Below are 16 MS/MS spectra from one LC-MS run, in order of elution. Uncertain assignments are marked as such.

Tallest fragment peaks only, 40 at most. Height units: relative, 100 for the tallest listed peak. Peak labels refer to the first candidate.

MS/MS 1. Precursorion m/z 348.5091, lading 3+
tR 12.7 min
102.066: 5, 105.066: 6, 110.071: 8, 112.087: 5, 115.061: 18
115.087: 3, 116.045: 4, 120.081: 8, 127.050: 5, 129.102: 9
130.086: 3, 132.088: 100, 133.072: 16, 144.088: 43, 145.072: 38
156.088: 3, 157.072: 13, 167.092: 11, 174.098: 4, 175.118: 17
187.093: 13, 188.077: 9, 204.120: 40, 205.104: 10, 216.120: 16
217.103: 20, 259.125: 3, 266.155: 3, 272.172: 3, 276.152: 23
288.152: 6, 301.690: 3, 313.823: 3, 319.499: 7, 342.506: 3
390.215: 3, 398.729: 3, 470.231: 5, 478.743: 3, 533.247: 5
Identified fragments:
| m/z | ion |
|---|---|
| 175.118 | y1 +R |
| 301.690 | y5^2+ |
| 398.729 | y6^2+ +H[Carbamidomethyl] |
| 266.155 | y6^3+ |
| 478.743 | y7^2+ +C[Carbamidomethyl] |
| 319.499 | y7^3+ |
| 390.215 | y6-NH3^2+ |
| 470.231 | y7-NH3^2+ |
| 342.506 | precursor-H2O^3+ |
| 110.071 | immonium H |
| 112.087 | immonium R-NH3 |
Sequences that fit:
- SC[Carbamidomethyl]H[Carbamidomethyl]TGLRR (confidence 40%)
Observed mass: 1042.505 Da

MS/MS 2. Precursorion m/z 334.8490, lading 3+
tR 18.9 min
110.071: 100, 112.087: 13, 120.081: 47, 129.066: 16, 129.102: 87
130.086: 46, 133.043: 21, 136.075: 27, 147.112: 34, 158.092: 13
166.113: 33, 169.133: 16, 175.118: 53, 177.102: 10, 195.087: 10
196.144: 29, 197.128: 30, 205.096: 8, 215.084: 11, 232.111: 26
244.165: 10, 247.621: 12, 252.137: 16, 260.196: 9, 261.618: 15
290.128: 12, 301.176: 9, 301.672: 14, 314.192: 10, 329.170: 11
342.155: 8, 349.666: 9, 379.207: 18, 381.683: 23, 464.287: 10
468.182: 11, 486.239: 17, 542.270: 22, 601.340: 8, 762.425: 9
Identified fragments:
| m/z | ion |
|---|---|
| 147.112 | y1 +K |
| 260.196 | y2 +L |
| 464.287 | y4 +GF |
| 601.340 | y5 +H |
| 301.176 | y5^2+ |
| 129.102 | y1-H2O |
| 130.086 | y1-NH3 |
| 261.618 | b5-NH3^2+ |
| 290.128 | b6-NH3^2+ |
| 329.170 | precursor-NH3^3+ |
| 342.155 | int. HGF |
| 110.071 | immonium H |
| 120.081 | immonium F |
Sequences that fit:
- KDSAHGFLK (confidence 98%)
Molecular formula: C45H71N13O13
Precursor mass error: -4.2 ppm
Bonds covered: 4 of 8
Protein match: Serotransferrin (TF, P02787)
Observed mass: 1001.525 Da
Termini: one end was not made by the enzyme

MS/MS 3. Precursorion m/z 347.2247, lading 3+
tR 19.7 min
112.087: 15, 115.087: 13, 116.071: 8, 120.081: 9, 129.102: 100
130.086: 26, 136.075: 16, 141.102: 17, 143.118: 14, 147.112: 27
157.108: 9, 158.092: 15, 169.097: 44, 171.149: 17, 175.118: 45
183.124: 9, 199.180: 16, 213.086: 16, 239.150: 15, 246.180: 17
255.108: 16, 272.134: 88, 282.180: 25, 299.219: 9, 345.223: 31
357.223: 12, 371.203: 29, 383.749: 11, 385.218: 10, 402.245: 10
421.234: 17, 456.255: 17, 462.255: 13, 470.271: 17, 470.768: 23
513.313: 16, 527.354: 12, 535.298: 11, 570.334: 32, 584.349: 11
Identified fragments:
| m/z | ion |
|---|---|
| 147.112 | y1 +K |
| 246.180 | y2 +V |
| 527.354 | y5 +PAI |
| 272.134 | b2 +RD |
| 385.218 | b3 +L |
| 513.313 | b4 +K |
| 129.102 | y1-H2O |
| 130.086 | y1-NH3 |
| 255.108 | b2-NH3 |
| 357.223 | a3 |
| 282.180 | int. PAI |
| 112.087 | immonium R-NH3 |
Sequences that fit:
- RDLKPAIVK (confidence 99%)
Molecular formula: C47H86N14O12
Precursor mass error: -2.6 ppm
Bonds covered: 5 of 8
Observed mass: 1038.652 Da
Termini: one end was not made by the enzyme

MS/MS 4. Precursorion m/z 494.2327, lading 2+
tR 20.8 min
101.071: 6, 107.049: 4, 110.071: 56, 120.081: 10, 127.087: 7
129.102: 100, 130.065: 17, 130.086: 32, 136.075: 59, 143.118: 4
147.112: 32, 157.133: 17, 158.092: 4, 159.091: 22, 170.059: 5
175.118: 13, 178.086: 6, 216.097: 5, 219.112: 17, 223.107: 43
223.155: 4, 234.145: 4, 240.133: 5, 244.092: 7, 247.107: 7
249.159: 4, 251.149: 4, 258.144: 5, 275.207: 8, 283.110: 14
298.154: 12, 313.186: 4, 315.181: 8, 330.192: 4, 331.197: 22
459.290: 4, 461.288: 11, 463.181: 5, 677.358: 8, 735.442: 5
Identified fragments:
| m/z | ion |
|---|---|
| 147.112 | y1 +K |
| 275.207 | y2 +K |
| 461.288 | y3 +W |
| 677.358 | y5 +TD |
| 129.102 | y1-H2O |
| 130.086 | y1-NH3 |
| 247.107 | b2-CH4SO |
| 463.181 | b4-CH4SO |
| 283.110 | a2 |
| 136.075 | immonium Y |
| 159.091 | immonium W |
Sequences that fit:
- M[Oxidation]YTDWKK (confidence 98%)
Molecular formula: C45H66N10O13S
Precursor mass error: -2.3 ppm
Bonds covered: 4 of 6
Protein match: Alpha-1-acid glycoprotein 2 (ORM2, P19652)
Observed mass: 986.451 Da
Termini: one end was not made by the enzyme

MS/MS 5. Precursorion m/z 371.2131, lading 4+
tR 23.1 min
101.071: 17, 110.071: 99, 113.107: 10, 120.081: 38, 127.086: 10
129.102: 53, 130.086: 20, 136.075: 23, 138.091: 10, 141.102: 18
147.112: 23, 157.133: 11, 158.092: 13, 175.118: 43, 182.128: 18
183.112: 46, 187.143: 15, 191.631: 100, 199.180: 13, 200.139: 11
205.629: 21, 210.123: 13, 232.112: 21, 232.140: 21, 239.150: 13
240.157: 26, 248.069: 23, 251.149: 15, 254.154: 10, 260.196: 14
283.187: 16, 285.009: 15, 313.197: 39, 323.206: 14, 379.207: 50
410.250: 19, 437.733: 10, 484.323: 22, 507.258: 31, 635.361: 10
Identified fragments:
| m/z | ion |
|---|---|
| 175.118 | y1 +R |
| 232.140 | y2 +G |
| 379.207 | y3 +F |
| 635.361 | y5 +AK[Carbamidomethyl] |
| 158.092 | y1-NH3 |
| 437.733 | y7-NH3^2+ |
| 210.123 | b2-H2O |
| 323.206 | b3-H2O |
| 101.071 | a1 |
| 200.139 | a2 |
| 110.071 | immonium H |
| 120.081 | immonium F |
Sequences that fit:
- QVLLHQQAK[Carbamidomethyl]FGR (confidence 20%)
- QVLLH[Carbamidomethyl]QQAKFGR (confidence 15%)
Observed mass: 1480.823 Da

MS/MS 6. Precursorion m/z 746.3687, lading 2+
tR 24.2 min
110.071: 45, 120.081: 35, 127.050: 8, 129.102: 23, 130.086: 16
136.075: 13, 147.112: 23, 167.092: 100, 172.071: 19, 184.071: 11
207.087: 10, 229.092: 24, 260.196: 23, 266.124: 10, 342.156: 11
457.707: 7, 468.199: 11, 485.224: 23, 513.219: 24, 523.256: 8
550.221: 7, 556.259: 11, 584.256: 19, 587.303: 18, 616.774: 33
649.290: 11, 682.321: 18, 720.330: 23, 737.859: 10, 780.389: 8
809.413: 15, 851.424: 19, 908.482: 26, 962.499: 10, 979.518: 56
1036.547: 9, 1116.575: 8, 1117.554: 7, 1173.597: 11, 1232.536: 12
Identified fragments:
| m/z | ion |
|---|---|
| 147.112 | y1 +K |
| 260.196 | y2 +L |
| 809.413 | y6 |
| 908.482 | y7 +V |
| 979.518 | y8 +A |
| 1173.597 | y9 +H[Carbamidomethyl] |
| 587.303 | y9^2+ |
| 172.071 | b2 +GN |
| 513.219 | b4 +FH[Carbamidomethyl] |
| 584.256 | b5 +A |
| 1232.536 | b10 |
| 616.774 | b10^2+ |
| 129.102 | y1-H2O |
| 130.086 | y1-NH3 |
| 962.499 | y8-NH3 |
| 485.224 | a4 |
| 556.259 | a5 |
| 737.859 | precursor-NH3^2+ |
| 266.124 | int. H[Carbamidomethyl]A |
| 342.156 | int. FH[Carbamidomethyl] |
| 550.221 | int. YRDD |
| 110.071 | immonium H |
| 120.081 | immonium F |
| 136.075 | immonium Y |
Sequences that fit:
- GNFH[Carbamidomethyl]AVYRDDLK (confidence 75%)
Observed mass: 1490.723 Da

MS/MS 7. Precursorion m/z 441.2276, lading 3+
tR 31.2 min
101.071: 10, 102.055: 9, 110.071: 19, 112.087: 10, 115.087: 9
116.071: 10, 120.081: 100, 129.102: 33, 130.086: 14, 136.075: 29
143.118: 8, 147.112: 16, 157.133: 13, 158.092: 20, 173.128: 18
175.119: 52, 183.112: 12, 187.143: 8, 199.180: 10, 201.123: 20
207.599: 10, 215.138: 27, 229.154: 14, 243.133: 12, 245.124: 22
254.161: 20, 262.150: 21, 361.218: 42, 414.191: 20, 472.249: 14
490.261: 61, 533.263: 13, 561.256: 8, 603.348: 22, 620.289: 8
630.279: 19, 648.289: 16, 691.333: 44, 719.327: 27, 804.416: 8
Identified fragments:
| m/z | ion |
|---|---|
| 147.112 | y1 +K |
| 648.289 | y5 |
| 129.102 | y1-H2O |
| 130.086 | y1-NH3 |
| 630.279 | y5-H2O |
| 101.071 | immonium Q |
| 102.055 | immonium E |
| 120.081 | immonium F |
Sequences that fit:
- IVFEKGEQEN[Deamidated]K (confidence 25%)
- GRGFRGTGSSPSR (confidence 15%)
- IVFEKGEQ[Deamidated]ENK (confidence 5%)
Observed mass: 1320.661 Da

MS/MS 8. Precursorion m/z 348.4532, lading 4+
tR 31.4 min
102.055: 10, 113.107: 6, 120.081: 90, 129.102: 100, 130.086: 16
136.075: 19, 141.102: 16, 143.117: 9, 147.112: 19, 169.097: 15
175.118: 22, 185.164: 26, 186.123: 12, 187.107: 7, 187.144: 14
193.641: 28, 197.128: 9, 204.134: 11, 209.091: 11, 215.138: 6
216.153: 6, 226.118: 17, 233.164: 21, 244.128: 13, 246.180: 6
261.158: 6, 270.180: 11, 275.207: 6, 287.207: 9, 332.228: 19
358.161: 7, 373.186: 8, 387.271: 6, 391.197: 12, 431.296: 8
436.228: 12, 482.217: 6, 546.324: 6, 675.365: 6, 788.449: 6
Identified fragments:
| m/z | ion |
|---|---|
| 147.112 | y1 +K |
| 332.228 | y2 +K[Carbamidomethyl] |
| 431.296 | y3 +V |
| 216.153 | y3^2+ |
| 546.324 | y4 +D |
| 675.365 | y5 +E |
| 788.449 | y6 +L |
| 129.102 | y1-H2O |
| 130.086 | y1-NH3 |
| 185.164 | a2 |
| 358.161 | int. LED |
| 391.197 | int. DKF |
| 102.055 | immonium E |
| 120.081 | immonium F |
Sequences that fit:
- LVDKFLEDVK[Carbamidomethyl]K (confidence 70%)
Observed mass: 1389.784 Da

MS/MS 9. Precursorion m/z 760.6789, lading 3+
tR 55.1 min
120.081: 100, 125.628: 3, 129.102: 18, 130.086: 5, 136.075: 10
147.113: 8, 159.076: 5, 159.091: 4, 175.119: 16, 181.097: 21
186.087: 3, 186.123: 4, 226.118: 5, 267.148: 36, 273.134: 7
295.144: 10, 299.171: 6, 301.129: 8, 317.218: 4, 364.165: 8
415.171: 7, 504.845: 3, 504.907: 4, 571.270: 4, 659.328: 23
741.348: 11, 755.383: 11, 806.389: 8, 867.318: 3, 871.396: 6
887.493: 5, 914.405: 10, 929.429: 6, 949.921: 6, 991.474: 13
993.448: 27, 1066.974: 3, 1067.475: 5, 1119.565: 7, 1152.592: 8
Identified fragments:
| m/z | ion |
|---|---|
| 175.119 | y1 +R |
| 659.328 | y5 |
| 806.389 | y6 +F |
| 991.474 | y8 +GQ |
| 1119.565 | y9 +K |
| 741.348 | y13^2+ |
| 914.405 | y16^2+ +SC[Carbamidomethyl]V |
| 949.921 | y17^2+ +A |
| 993.448 | y18^2+ +S |
| 1066.974 | y19^2+ +F |
| 295.144 | b2 +FF |
| 273.134 | y4-NH3^2+ |
| 364.165 | b3-H2O |
| 267.148 | a2 |
| 159.076 | int. SA |
| 186.087 | int. GQ |
| 186.123 | int. KG |
| 226.118 | int. PGA |
| 120.081 | immonium F |
| 1067.475 | y19^2+ M+1 |
Sequences that fit:
- FFSASC[Carbamidomethyl]VPGADKGQFPNLC[Carbamidomethyl]R plus a sodium ion in place of a proton (+21.982 Da), site not determined (confidence 90%)
Protein match: Lactotransferrin (LTF, P02788)
Observed mass: 2279.015 Da

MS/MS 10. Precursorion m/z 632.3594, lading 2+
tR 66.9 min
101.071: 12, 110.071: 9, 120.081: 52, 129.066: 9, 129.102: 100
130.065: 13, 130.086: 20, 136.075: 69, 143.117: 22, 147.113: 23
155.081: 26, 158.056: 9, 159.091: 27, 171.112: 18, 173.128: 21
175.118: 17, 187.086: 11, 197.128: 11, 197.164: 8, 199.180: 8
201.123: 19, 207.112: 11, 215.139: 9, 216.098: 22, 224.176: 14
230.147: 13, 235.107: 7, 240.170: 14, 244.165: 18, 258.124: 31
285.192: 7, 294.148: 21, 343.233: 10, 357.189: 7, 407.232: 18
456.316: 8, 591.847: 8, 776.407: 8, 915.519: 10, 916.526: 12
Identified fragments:
| m/z | ion |
|---|---|
| 147.113 | y1 +K |
| 294.148 | y2 +M[Oxidation] |
| 407.232 | y3 +L |
| 285.192 | b2 +K[Carbamyl]L |
| 129.102 | y1-H2O |
| 130.086 | y1-NH3 |
| 343.233 | y3-CH4SO |
| 456.316 | y4-CH4SO |
| 159.091 | immonium W |
Sequences that fit:
- K[Carbamyl]LSSWVLLM[Oxidation]K (confidence 20%)
- [Carbamyl]-KLSSWVLLM[Oxidation]K (confidence 15%)
Observed mass: 1262.704 Da

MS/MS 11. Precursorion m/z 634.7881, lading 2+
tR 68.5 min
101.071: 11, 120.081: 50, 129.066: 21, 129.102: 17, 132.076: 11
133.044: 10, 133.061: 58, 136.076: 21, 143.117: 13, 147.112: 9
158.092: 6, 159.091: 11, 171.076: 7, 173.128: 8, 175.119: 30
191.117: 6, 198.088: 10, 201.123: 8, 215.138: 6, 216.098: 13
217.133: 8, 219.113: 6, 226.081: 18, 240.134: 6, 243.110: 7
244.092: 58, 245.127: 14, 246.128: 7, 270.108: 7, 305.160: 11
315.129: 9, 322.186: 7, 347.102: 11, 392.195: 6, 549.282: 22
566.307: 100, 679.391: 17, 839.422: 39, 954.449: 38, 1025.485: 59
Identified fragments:
| m/z | ion |
|---|---|
| 175.119 | y1 +R |
| 322.186 | y2 +F |
| 566.307 | y4 +PF |
| 679.391 | y5 +I |
| 839.422 | y6 +C[Carbamidomethyl] |
| 954.449 | y7 +D |
| 1025.485 | y8 +A |
| 244.092 | b2 +N[Deamidated]Q |
| 315.129 | b3 +A |
| 158.092 | y1-NH3 |
| 305.160 | y2-NH3 |
| 549.282 | y4-NH3 |
| 226.081 | b2-H2O |
| 216.098 | a2 |
| 217.133 | int. PF-CO |
| 245.127 | int. PF |
| 347.102 | int. ADC[Carbamidomethyl] |
| 392.195 | int. PFF |
| 101.071 | immonium Q |
| 120.081 | immonium F |
| 133.044 | immonium C(cam) |
Sequences that fit:
- N[Deamidated]QADC[Carbamidomethyl]IPFFR (confidence 90%)
- NQ[Deamidated]ADC[Carbamidomethyl]IPFFR (confidence 10%)
Molecular formula: C56H81N15O17S
Precursor mass error: -3.1 ppm
Bonds covered: 7 of 9
Protein match: Myeloperoxidase (MPO, P05164)
Observed mass: 1267.562 Da

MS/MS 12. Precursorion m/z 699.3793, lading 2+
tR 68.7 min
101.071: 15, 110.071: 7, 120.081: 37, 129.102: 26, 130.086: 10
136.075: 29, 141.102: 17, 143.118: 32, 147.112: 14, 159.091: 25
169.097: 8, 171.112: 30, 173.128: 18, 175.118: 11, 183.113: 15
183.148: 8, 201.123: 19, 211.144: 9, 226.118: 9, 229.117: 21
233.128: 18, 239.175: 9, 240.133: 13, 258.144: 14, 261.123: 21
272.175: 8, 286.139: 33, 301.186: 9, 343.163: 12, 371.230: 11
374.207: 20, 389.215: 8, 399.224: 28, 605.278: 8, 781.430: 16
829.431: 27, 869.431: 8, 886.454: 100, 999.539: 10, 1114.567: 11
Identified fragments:
| m/z | ion |
|---|---|
| 175.118 | y1 +R |
| 605.278 | y4 +NM[Carbamidomethyl]Q |
| 886.454 | y7 +PAL |
| 999.539 | y8 +L |
| 1114.567 | y9 +D |
| 171.112 | b2 +IG |
| 399.224 | b4 +LD |
| 869.431 | y7-NH3 |
| 143.118 | a2 |
| 371.230 | a4 |
| 286.139 | int. GLD |
| 101.071 | immonium Q |
Sequences that fit:
- IGLDLPALNM[Carbamidomethyl]QR (confidence 70%)
Observed mass: 1396.744 Da

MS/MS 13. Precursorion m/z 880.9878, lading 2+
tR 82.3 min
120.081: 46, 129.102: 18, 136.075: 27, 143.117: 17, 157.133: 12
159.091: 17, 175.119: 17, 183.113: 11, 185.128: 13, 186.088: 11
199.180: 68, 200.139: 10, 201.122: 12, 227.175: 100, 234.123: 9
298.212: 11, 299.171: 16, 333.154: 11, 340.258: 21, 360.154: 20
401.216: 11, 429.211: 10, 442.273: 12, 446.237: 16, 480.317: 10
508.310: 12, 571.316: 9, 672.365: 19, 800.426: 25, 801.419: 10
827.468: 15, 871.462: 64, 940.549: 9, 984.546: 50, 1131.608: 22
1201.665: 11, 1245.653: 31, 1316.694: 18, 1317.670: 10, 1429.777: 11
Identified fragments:
| m/z | ion |
|---|---|
| 175.119 | y1 +R |
| 800.426 | y8 |
Sequences that fit:
- QHRAALAGRSLSSPPGR (confidence 25%)
- FLILPDM[Oxidation]LKN[Deamidated]APMLK (confidence 20%)
- FLILPDM[Oxidation]LKNAPMLK via the M+1 peak (confidence 5%)
Observed mass: 1759.961 Da

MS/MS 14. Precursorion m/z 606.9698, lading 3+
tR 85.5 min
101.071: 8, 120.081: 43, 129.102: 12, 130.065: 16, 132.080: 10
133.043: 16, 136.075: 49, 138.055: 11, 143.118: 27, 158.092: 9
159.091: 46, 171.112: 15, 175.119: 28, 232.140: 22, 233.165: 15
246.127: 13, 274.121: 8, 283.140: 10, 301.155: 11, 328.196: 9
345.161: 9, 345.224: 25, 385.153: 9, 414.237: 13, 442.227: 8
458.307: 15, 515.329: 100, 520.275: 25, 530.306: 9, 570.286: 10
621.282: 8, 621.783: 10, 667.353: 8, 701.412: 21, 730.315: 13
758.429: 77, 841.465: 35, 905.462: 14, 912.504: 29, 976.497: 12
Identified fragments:
| m/z | ion |
|---|---|
| 175.119 | y1 +R |
| 232.140 | y2 +G |
| 345.224 | y3 +L |
| 458.307 | y4 +L |
| 515.329 | y5 +G |
| 701.412 | y6 +W |
| 758.429 | y7 +G |
| 905.462 | y8 +M[Oxidation] |
| 976.497 | y9 +A |
| 171.112 | b2 +LG |
| 442.227 | b5 +N[Deamidated]GV |
| 570.286 | b6 +Q |
| 730.315 | b7 +C[Carbamidomethyl] |
| 158.092 | y1-NH3 |
| 328.196 | y3-NH3 |
| 841.465 | y8-CH4SO |
| 912.504 | y9-CH4SO |
| 143.118 | a2 |
| 414.237 | a5 |
| 246.127 | int. C[Carbamidomethyl]L-CO |
| 274.121 | int. C[Carbamidomethyl]L |
| 101.071 | immonium Q |
| 133.043 | immonium C(cam) |
| 159.091 | immonium W |
Sequences that fit:
- LGN[Deamidated]GVQC[Carbamidomethyl]LAM[Oxidation]GWGLLGR (confidence 95%)
Molecular formula: C78H127N23O23S2
Precursor mass error: -2.2 ppm
Bonds covered: 13 of 16
Protein match: Neutrophil elastase (ELANE, P08246)
Observed mass: 1817.888 Da

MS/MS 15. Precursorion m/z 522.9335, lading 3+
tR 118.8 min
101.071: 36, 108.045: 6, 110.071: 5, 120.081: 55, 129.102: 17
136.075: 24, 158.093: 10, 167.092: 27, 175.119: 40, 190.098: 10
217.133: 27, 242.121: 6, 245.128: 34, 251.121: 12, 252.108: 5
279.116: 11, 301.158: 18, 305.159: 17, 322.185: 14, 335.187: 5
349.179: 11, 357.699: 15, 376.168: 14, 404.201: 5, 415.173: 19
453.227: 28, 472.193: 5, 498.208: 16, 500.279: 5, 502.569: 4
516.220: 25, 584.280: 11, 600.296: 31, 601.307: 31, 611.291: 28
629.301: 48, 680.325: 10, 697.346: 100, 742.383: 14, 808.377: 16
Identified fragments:
| m/z | ion |
|---|---|
| 175.119 | y1 +R |
| 322.185 | y2 +F |
| 453.227 | y3 +M |
| 600.296 | y4 +F |
| 697.346 | y5 +P |
| 349.179 | y5^2+ |
| 415.173 | b3 +[Carbamidomethyl]-YGH |
| 516.220 | b4 +T |
| 629.301 | b5 +L |
| 742.383 | b6 +I |
| 158.093 | y1-NH3 |
| 305.159 | y2-NH3 |
| 680.325 | y5-NH3 |
| 808.377 | y6-NH3 |
| 498.208 | b4-H2O |
| 611.291 | b5-H2O |
| 601.307 | a5 |
| 217.133 | int. PF-CO |
| 245.128 | int. PF |
| 251.121 | int. FM-CO |
| 279.116 | int. FM |
| 376.168 | int. PFM |
| 101.071 | immonium Q |
| 110.071 | immonium H |
| 120.081 | immonium F |
| 136.075 | immonium Y |
Sequences that fit:
- [Carbamidomethyl]-YGHTLIQPFMFR (confidence 60%)
- YGH[Carbamidomethyl]TLIQPFMFR (confidence 15%)
Observed mass: 1565.779 Da

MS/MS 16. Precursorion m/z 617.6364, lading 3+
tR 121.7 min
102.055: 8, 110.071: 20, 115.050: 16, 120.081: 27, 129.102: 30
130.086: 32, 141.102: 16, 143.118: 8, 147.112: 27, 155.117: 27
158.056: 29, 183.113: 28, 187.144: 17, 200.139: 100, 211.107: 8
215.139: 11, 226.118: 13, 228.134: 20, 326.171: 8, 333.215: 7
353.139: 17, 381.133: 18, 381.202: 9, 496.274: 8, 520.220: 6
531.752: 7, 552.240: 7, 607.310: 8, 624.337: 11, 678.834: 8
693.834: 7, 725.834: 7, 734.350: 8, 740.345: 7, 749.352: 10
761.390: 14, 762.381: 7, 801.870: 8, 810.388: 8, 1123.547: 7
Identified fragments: -
Sequences that fit: no reliable match
Observed mass: 1849.887 Da

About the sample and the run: Species listed for the study: Mycobacterium tuberculosis and Homo sapiens. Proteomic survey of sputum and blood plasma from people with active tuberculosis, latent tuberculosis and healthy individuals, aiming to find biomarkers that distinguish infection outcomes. Proteolysis was carried out with trypsin. These are HCD spectra acquired on Q Exactive.